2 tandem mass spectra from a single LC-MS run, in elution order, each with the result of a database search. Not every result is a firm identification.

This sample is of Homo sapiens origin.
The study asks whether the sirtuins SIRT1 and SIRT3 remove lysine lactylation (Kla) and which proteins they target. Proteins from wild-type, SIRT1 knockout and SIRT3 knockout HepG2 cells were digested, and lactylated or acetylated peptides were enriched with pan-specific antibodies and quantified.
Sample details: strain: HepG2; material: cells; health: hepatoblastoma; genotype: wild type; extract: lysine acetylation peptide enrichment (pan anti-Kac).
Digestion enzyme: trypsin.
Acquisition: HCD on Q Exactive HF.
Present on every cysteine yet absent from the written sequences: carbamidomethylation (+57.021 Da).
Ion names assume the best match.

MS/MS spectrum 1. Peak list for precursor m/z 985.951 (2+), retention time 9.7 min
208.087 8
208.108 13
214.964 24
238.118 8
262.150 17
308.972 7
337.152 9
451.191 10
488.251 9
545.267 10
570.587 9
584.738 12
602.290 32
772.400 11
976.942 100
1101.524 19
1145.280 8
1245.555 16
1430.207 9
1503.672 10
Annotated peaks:
262.150	y2
488.251	y4
545.267	y5
602.290	y6
772.400	y7
1101.524	y12
1503.672	y18
208.108	b2-H2O
337.152	b4-NH3
451.191	b6-NH3
976.942	p-H2O^2+
Peptide matches:
1. QPGAGGGGGSGSGGSGAK[+42.0106]GGPESR (90%)

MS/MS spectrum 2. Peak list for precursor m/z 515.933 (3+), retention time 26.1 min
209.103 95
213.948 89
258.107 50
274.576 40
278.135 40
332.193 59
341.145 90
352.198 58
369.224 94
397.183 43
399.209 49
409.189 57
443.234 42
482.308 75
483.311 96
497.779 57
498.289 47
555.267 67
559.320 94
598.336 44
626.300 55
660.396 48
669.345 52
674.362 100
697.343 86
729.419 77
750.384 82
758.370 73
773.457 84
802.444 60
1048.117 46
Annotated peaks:
555.267	y4
278.135	y4^2+
626.300	y5
697.343	y6
669.345	y12^2+
209.103	b2
750.384	b7
Peptide matches:
1. HALLEADVAAHQDR (80%)